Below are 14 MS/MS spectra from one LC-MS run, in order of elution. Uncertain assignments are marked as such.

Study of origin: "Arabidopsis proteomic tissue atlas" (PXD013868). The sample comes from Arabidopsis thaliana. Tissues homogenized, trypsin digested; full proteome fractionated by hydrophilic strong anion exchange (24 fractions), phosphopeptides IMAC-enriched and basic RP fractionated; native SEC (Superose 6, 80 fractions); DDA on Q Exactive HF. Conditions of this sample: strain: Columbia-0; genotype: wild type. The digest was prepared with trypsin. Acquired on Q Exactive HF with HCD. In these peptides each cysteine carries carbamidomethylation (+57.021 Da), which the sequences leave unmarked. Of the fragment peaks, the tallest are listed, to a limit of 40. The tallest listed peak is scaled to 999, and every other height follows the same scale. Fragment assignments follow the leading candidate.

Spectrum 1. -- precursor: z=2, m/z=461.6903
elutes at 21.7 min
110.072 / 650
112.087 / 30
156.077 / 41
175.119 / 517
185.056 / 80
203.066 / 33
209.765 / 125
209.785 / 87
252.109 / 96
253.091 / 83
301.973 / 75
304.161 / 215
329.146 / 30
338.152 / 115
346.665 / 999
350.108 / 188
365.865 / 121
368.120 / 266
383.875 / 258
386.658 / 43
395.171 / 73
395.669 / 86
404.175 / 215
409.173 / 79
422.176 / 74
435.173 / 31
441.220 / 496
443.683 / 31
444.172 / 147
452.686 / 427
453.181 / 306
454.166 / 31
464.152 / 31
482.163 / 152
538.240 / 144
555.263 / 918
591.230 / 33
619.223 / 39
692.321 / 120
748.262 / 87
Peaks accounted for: y1 +R (175.119) | y2 +E (304.161) | y3 +H (441.220) | y4 +N (555.263) | y5 +H (692.321) | y5++ (346.665) | y6++ +D (404.175) | b3 +DDH (368.120) | b4 +N (482.163) | b5 +H (619.223) | b6 +E (748.262) | y4-NH3 (538.240) | y5-NH3++ (338.152) | y6-H2O++ (395.171) | y6-NH3++ (395.669) | b3-H2O (350.108) | b4-H2O (464.152) | a2 (203.066) | a4 (454.166) | a5 (591.230) | precursor-H2O++ (452.686) | precursor-NH3++ (453.181) | int HN (252.109) | int DH (253.091) | immonium H (110.072) | immonium R-NH3 (112.087)
What it could be:
- DDHNHER - secure
Neutral mass: 921.366 Da; Order not shown by the fragments: none

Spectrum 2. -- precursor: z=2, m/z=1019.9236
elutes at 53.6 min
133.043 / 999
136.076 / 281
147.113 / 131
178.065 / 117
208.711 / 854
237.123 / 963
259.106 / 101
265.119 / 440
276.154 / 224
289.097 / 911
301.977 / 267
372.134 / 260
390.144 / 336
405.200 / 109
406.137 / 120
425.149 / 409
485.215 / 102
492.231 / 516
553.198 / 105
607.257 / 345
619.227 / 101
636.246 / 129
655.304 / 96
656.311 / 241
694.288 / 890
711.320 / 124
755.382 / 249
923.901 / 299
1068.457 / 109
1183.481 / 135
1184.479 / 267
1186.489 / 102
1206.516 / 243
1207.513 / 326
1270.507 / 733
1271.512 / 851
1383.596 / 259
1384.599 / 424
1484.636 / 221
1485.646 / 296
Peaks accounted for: y1 +K (147.113) | y2 +E (276.154) | y3 +E (405.200) | y4 +S (492.231) | y5 +D (607.257) | y6 +S (694.288) | y9 +M(ox)NL (1068.457) | y10 +D (1183.481) | y11 +S (1270.507) | y12 +L (1383.596) | y13 +T (1484.636) | b2 +TY (265.119) | b3 +C (425.149) | y11-CH4SO (1206.516) | b5-H2O (636.246) | a2 (237.123) | int CQ (289.097) | int CQT-H2O (372.134) | int CQT (390.144) | immonium C(cam) (133.043) | immonium Y (136.076) | y10 13C (1184.479) | y11-CH4SO 13C (1207.513) | y11 13C (1271.512) | y12 13C (1384.599) | y13 13C (1485.646)
What it could be:
- TYCQTLSDM(ox)NLSDSEEK as its M+2 isotope - secure
Neutral mass: 2037.833 Da (M+2 peak); Order not shown by the fragments: T1-Y2, M9-L11

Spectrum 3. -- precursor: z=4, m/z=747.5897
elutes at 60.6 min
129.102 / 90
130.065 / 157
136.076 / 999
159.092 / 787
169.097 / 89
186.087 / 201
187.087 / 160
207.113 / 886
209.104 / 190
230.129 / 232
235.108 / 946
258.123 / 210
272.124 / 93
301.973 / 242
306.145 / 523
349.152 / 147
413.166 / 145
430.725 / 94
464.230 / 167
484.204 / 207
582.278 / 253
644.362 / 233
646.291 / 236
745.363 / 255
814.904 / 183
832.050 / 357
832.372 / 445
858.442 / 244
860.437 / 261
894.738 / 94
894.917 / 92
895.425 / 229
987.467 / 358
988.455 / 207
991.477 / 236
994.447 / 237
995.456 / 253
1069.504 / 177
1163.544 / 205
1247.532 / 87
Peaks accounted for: y7 (860.437) | y7++ (430.725) | y14++ (814.904) | y15++ +C (894.917) | y17++ +GQ (987.467) | y22+++ (832.050) | b2 +AY (235.108) | b3 +A (306.145) | a2 (207.113) | int GQ (186.087) | int AW-CO (230.129) | int AW (258.123) | int YGQ (349.152) | int GEEP (413.166) | immonium Y (136.076) | immonium W (159.092) | y15++ 13C (895.425)
What it could be:
- AYAWGGNEYGQCGEEPLKDEM(ox)GRPVR as its M+2 isotope - probable
Neutral mass: 2986.330 Da (M+2 peak); Order not shown by the fragments: A1-Y2, G5-Y9, G10-Q11, G13-D19, E20-R26

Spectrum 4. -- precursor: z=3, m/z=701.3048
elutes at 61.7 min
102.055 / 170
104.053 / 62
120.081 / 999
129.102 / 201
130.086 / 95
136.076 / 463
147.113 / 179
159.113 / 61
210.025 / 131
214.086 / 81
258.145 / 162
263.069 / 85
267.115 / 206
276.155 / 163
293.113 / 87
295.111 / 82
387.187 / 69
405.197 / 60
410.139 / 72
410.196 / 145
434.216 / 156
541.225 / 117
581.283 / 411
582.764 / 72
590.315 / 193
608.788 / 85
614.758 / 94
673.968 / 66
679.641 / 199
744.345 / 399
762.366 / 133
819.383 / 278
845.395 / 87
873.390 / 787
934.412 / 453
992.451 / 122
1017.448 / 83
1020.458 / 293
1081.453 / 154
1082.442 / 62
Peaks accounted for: y1 +K (147.113) | y2 +E (276.155) | y3 +E (405.197) | y5 +GK (590.315) | y7 +GD (762.366) | y8 +G (819.383) | y8++ (410.196) | y9 +D (934.412) | y10 +M(ox) (1081.453) | y10++ (541.225) | y11++ +F (614.758) | b3 +RNY (434.216) | b4 +F (581.283) | b5 +Y (744.345) | b6 +E (873.390) | b7 +F (1020.458) | y1-H2O (129.102) | y1-NH3 (130.086) | y2-H2O (258.145) | y3-H2O (387.187) | y10-CH4SO (1017.448) | y11-CH4SO++ (582.764) | a6 (845.395) | precursor-CH4SO+++ (679.641) | int M(ox)D (263.069) | int FM(ox)-CO (267.115) | int YE (293.113) | int FM(ox) (295.111) | int FM(ox)D (410.139) | immonium E (102.055) | immonium M (104.053) | immonium F (120.081) | immonium Y (136.076)
What it could be:
- RNYFYEFM(ox)DGGDGKEEK as its M+1 isotope - secure
Neutral mass: 2100.893 Da (M+1 peak); Order not shown by the fragments: R1-Y3, G11-D12, G13-K14

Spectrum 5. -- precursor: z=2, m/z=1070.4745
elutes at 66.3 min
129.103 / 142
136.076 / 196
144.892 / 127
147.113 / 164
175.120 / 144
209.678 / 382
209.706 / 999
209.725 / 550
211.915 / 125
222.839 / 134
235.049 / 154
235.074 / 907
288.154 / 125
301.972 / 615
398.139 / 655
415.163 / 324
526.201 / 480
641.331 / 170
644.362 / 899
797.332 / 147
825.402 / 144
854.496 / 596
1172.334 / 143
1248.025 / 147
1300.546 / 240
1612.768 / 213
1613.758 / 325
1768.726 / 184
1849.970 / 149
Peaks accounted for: y1 +K (147.113) | y6 (644.362) | y8 +PL (854.496) | y15 (1612.768) | b2 +M(ox)S (235.074) | b3 +Y (398.139) | b4 +Q (526.201) | y1-H2O (129.103) | immonium Y (136.076) | y15 13C (1613.758)
What it could be:
- M(ox)SYQPCDAEGEPLPGTELK as its M+2 isotope - probable
Neutral mass: 2138.934 Da (M+2 peak); Order not shown by the fragments: M1-S2, P5-E11, P12-L13, P14-L18

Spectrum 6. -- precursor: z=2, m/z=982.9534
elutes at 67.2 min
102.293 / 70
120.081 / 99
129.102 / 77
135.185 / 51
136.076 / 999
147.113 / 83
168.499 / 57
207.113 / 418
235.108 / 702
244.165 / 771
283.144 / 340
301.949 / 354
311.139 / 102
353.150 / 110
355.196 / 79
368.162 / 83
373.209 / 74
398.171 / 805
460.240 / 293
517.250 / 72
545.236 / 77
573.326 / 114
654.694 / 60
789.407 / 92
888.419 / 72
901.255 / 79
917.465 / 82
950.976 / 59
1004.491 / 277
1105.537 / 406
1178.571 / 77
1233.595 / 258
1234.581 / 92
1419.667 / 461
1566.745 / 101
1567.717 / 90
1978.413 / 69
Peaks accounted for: y1 +K (147.113) | y2 +P (244.165) | y3 +E (373.209) | y4 +S (460.240) | y5 +I (573.326) | y7 +DT (789.407) | y8 +Q (917.465) | y9 +S (1004.491) | y10 +T (1105.537) | y11 +Q (1233.595) | y13 +GE (1419.667) | y14 +F (1566.745) | b2 +AY (235.108) | b3 +Y (398.171) | b4 +F (545.236) | y1-H2O (129.102) | y3-H2O (355.196) | a2 (207.113) | int YF-CO (283.144) | int YF (311.139) | int YFG (368.162) | immonium F (120.081) | immonium Y (136.076)
What it could be:
- AYYFGEQTSQDTISEPK as its M+1 isotope - secure
Neutral mass: 1963.892 Da (M+1 peak); Order not shown by the fragments: A1-Y2, G5-E6, D11-T12

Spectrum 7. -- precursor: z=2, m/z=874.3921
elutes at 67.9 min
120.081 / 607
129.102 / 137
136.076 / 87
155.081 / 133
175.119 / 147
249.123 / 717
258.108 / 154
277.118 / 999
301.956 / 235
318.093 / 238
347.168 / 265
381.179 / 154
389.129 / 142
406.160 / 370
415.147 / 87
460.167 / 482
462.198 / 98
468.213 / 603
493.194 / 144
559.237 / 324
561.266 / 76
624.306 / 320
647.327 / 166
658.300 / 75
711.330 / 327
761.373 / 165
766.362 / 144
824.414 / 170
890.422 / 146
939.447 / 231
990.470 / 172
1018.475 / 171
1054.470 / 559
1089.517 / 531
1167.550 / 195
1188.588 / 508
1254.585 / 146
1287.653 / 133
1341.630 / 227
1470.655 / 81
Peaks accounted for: y3 +M(ox)SK (381.179) | y4 +S (468.213) | y6 +GV (624.306) | y7 +S (711.330) | y8 +L (824.414) | y9 +D (939.447) | y10 +D (1054.470) | y11 +I (1167.550) | y12 +S (1254.585) | y13 +S (1341.630) | y14 +E (1470.655) | b2 +FE (277.118) | b3 +E (406.160) | b4 +S (493.194) | y1-H2O (129.102) | y10-CH4SO (990.470) | a2 (249.123) | immonium F (120.081)
What it could be:
- FEESSIDDLSGVSM(ox)SK as its M+1 isotope - secure
Neutral mass: 1746.770 Da (M+1 peak); Order not shown by the fragments: F1-E2, G11-V12, M14-K16

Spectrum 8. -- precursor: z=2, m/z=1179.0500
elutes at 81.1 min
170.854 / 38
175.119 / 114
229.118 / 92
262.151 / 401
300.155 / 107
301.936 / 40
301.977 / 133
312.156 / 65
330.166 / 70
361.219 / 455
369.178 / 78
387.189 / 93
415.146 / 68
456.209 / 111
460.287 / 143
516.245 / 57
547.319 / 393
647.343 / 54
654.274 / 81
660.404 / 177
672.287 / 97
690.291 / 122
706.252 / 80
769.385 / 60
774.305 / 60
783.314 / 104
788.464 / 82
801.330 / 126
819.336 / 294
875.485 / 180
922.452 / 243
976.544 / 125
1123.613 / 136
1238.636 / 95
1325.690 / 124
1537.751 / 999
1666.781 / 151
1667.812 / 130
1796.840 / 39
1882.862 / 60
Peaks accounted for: y1 +R (175.119) | y2 +S (262.151) | y3 +V (361.219) | y4 +V (460.287) | y5 +S (547.319) | y6 +L (660.404) | y7 +Q (788.464) | y8 +S (875.485) | y9 +T (976.544) | y10 +F (1123.613) | y11 +D (1238.636) | y14 +PDS (1537.751) | y14++ (769.385) | y15 +E (1666.781) | y17 +SE (1882.862) | b2 +LD (229.118) | b3 +A (300.155) | b4 +S (387.189) | b7 +SSE (690.291) | b8 +E (819.336) | b4-H2O (369.178) | b5-H2O (456.209) | b7-H2O (672.287) | b8-H2O (801.330) | int PDSD (415.146)
What it could be:
- LDASSSEEPDSDFTSQLSVVSR as its M+1 isotope - secure
Neutral mass: 2356.085 Da (M+1 peak); Order not shown by the fragments: L1-D2, S6-E7, P9-S11

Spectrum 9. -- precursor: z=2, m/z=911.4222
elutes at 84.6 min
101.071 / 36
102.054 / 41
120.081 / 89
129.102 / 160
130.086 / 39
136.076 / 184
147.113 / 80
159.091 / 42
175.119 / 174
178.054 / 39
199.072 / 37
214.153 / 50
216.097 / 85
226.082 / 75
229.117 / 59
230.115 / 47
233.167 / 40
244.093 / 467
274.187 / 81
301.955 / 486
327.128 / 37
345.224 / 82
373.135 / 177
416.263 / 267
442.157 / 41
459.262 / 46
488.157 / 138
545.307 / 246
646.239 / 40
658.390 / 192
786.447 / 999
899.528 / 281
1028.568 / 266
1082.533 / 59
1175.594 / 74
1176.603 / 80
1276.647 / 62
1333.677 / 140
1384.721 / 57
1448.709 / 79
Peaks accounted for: y1 +R (175.119) | y2 +V (274.187) | y3 +A (345.224) | y4 +A (416.263) | y5 +E (545.307) | y6 +I (658.390) | y8 +GA (786.447) | y9 +I (899.528) | y10 +E (1028.568) | y11 +M(ox) (1175.594) | y12 +T (1276.647) | y13 +G (1333.677) | y14 +D (1448.709) | b2 +NE (244.093) | b3 +E (373.135) | b4 +D (488.157) | b6 +GT (646.239) | b2-H2O (226.082) | a2 (216.097) | immonium E (102.054) | y11 13C (1176.603)
What it could be:
- NEEDGTM(ox)EIGAIEAAVR as its M+1 isotope - secure
Neutral mass: 1820.830 Da (M+1 peak); Order not shown by the fragments: N1-E2, G10-A11

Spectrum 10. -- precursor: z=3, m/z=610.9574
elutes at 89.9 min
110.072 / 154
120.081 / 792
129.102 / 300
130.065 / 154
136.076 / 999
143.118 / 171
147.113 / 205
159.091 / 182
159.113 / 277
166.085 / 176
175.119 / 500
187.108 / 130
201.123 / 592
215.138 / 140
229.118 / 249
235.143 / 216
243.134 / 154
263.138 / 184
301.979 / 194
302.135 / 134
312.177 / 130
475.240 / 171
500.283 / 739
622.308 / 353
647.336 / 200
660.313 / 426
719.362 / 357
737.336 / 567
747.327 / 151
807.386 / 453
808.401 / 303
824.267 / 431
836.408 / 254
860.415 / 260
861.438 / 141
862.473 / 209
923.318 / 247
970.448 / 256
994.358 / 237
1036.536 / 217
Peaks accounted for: y1 +R (175.119) | y4 +PLD (500.283) | y5 +C (660.313) | y6 +F (807.386) | y7 +Y (970.448) | b6 (747.327) | b7 +L (860.415) | immonium F (120.081) | immonium Y (136.076) | immonium W (159.091)
What it could be:
- TKDSEWLYFCPLDR as its M+1 isotope - probable
Neutral mass: 1829.850 Da (M+1 peak); Order not shown by the fragments: T1-W6, P11-D13

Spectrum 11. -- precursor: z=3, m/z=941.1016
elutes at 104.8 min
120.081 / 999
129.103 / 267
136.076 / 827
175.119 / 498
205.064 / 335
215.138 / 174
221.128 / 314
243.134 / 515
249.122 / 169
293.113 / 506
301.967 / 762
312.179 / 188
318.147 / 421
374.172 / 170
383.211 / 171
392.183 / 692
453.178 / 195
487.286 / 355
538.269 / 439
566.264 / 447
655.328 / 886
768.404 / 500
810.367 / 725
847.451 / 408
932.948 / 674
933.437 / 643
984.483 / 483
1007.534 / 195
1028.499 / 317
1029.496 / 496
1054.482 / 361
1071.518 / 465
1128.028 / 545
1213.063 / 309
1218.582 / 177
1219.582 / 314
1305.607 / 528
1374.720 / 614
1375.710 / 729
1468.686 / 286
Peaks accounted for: y1 +R (175.119) | y2 +H (312.179) | y3 +A (383.211) | y6 +GSQ (655.328) | y7 +L (768.404) | y9 +SE (984.483) | y10 +S (1071.518) | y11 +F (1218.582) | y12 +S (1305.607) | y13 +Y (1468.686) | y17++ (932.948) | y19++ +EN (1054.482) | y20++ +F (1128.028) | y22++ +GL (1213.063) | b2 +FT (249.122) | b4 +M(ox)G (453.178) | b5 +L (566.264) | b11-H2O (1219.582) | a2 (221.128) | a5 (538.269) | int M(ox)G (205.064) | int EL-CO (215.138) | int EL (243.134) | int M(ox)GL (318.147) | immonium F (120.081) | immonium Y (136.076)
What it could be:
- FTM(ox)GLFENPLADYSFSSELGSQAHR as its M+1 isotope - secure
Neutral mass: 2820.283 Da (M+1 peak); Order not shown by the fragments: F1-T2, E7-N8, P9-D12, S17-E18, G20-Q22

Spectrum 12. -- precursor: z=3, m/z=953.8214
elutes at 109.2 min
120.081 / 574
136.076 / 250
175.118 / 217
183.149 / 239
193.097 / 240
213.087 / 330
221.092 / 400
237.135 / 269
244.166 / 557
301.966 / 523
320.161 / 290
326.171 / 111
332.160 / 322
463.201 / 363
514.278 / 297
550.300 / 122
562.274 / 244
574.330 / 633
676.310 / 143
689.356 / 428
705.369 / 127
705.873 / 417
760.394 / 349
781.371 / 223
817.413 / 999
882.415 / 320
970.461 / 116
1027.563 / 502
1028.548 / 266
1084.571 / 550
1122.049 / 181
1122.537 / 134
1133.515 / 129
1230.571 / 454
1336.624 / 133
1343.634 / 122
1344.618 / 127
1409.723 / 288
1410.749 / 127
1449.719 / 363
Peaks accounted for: y1 +R (175.118) | y6 (574.330) | y7 +N(deam) (689.356) | y8 +A (760.394) | y9 +G (817.413) | y11 +PI (1027.563) | y11++ (514.278) | y12 +G (1084.571) | y15 +PDL (1409.723) | y15++ (705.369) | b2 +GY (221.092) | b3 +V (320.161) | b12 (1336.624) | b13 +L (1449.719) | a2 (193.097) | int PD (213.087) | int LPD (326.171) | immonium F (120.081) | immonium Y (136.076) | y15++ 13C (705.873)
What it could be:
- GYVAEIYGAHFQLPDLGPIGAN(deam)GLAASR as its M+1 isotope - uncertain
Neutral mass: 2858.442 Da (M+1 peak)

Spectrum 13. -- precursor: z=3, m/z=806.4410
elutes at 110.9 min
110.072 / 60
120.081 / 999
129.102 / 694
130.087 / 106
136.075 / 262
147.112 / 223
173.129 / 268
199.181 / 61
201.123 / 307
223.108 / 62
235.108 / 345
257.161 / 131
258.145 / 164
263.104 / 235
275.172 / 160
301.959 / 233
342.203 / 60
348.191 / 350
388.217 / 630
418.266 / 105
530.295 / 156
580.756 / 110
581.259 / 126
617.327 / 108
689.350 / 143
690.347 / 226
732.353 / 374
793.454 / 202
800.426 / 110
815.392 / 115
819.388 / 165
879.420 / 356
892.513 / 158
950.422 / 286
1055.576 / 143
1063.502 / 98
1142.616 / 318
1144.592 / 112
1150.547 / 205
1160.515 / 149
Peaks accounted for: y1 +K (147.112) | y2 +Q (275.172) | y19++ (1144.592) | y1-H2O (129.102) | y1-NH3 (130.087) | y2-H2O (257.161) | y2-NH3 (258.145) | precursor-NH3+++ (800.426) | immonium H (110.072) | immonium Y (136.075)
What it could be:
- KLDLLYALLETEDHCTLIQK as its M+1 isotope - uncertain
Neutral mass: 2416.301 Da (M+1 peak)

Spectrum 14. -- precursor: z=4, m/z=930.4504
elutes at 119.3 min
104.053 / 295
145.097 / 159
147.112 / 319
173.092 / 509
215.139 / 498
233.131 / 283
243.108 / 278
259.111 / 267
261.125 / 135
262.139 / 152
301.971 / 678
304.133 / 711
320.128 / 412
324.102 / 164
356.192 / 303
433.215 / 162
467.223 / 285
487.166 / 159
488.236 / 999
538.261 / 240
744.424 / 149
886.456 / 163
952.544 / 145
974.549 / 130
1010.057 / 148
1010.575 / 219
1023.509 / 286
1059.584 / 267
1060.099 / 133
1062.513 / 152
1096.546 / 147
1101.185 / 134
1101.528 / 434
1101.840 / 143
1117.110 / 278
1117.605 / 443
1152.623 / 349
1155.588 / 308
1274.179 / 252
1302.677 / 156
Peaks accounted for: y1 +K (147.112) | y2 +D (262.139) | y4 +PE (488.236) | y8 (886.456) | y9 +H (1023.509) | b2 +TA (173.092) | b3 +M(ox) (320.128) | b4 +L (433.215) | a2 (145.097) | immonium M (104.053)
What it could be:
- TAM(ox)LTGDNQAAAMHAQEQLGNVLDVVHGDLLPEDK as its M+1 isotope - outside chance
- TAMLTGDNQAAAM(ox)HAQEQLGNVLDVVHGDLLPEDK as its M+1 isotope - outside chance
- TAMLTGDN(deam)QAAAM(ox)HAQEQLGNVLDVVHGDLLPEDK - outside chance
- TAMLTGDNQAAAM(ox)HAQEQLGN(deam)VLDVVHGDLLPEDK - outside chance
Neutral mass: 3717.772 Da (M+1 peak)